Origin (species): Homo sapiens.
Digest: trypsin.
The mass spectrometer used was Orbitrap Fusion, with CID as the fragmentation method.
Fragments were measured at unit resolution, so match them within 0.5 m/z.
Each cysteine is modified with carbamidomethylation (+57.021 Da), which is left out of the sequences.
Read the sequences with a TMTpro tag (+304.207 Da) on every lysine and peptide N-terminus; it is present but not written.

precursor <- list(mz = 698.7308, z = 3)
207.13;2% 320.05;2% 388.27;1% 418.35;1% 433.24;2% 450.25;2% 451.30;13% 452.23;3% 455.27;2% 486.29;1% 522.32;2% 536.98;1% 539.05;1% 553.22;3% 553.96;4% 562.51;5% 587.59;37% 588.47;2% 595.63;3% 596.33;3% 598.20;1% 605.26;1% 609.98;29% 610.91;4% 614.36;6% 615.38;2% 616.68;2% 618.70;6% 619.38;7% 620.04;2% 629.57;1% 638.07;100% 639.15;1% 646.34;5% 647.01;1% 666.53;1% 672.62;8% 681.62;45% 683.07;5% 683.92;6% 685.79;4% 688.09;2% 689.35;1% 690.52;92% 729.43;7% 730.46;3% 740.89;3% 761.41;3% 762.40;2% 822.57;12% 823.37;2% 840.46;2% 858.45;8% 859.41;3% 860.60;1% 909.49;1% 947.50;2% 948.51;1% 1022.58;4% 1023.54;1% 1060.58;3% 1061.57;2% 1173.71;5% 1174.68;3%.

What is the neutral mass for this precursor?
A neutral mass of 2093.171 Da follows from (m/z − 1.00728) × 3.

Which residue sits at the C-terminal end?
Lysine (K).

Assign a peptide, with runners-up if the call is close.
FLMNVITIEDYK
ID confidence: 99%

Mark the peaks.
451.30 = y1 +K; 614.36 = y2 +Y; 729.43 = y3 +D; 858.45 = y4 +E; 1022.58 = b6; 562.51 = b7 2+ +T; 740.89 = b10 2+ +IED; 822.57 = b11 2+ +Y; 596.33 = y2-H2O; 609.98 = b8-H2O 2+; 615.38 = y2 isotope; 730.46 = y3 isotope; 859.41 = y4 isotope; 1023.54 = b6 isotope

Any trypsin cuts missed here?
There are none.

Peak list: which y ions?
y1, y2, y3 and y4.